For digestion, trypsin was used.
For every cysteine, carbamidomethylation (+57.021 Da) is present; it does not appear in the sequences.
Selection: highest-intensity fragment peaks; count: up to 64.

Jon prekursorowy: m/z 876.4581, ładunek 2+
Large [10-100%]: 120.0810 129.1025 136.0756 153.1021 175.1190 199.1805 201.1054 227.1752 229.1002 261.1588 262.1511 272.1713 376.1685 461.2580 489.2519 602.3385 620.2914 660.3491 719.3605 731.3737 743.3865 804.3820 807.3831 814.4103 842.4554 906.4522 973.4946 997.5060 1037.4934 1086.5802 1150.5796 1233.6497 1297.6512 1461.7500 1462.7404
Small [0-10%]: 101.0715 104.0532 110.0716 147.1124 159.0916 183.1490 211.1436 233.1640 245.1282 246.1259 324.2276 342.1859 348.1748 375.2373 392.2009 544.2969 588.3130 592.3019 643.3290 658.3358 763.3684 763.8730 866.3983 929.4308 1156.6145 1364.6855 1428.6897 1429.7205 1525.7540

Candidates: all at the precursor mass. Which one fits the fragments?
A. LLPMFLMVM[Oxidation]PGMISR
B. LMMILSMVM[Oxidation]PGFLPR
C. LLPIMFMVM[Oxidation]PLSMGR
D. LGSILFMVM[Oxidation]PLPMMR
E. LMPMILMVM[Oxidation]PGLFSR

Pick A, LLPMFLMVM[Oxidation]PGMISR. Match counts for b and y ions: 15 for A, 7 for B, 10 for C, 1 for D and 4 for E.

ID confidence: very high, 99%
Ions assigned: 175.1190 -> y1; 262.1511 -> y2; 375.2373 -> y3; 660.3491 -> y6; 807.3831 -> y7; 906.4522 -> y8; 1037.4934 -> y9; 1150.5796 -> y10; 1297.6512 -> y11; 1428.6897 -> y12; 1525.7540 -> y13; 763.3684 -> y13++; 227.1752 -> b2; 324.2276 -> b3; 602.3385 -> b5; 245.1282 -> y2-NH3; 489.2519 -> y4-NH3; 643.3290 -> y6-NH3; 743.3865 -> y7-CH4SO; 842.4554 -> y8-CH4SO; 973.4946 -> y9-CH4SO; 1086.5802 -> y10-CH4SO; 1233.6497 -> y11-CH4SO; 1364.6855 -> y12-CH4SO; 1461.7500 -> y13-CH4SO; 731.3737 -> y13-CH4SO++; 199.1805 -> a2; 342.1859 -> internal-LPM; 376.1685 -> internal-PMF; 392.2009 -> internal-MFL; 620.2914 -> internal-PMFLM; 719.3605 -> internal-PMFLMV; 104.0532 -> immonium M; 120.0810 -> immonium F; 763.8730 -> y13++ iso1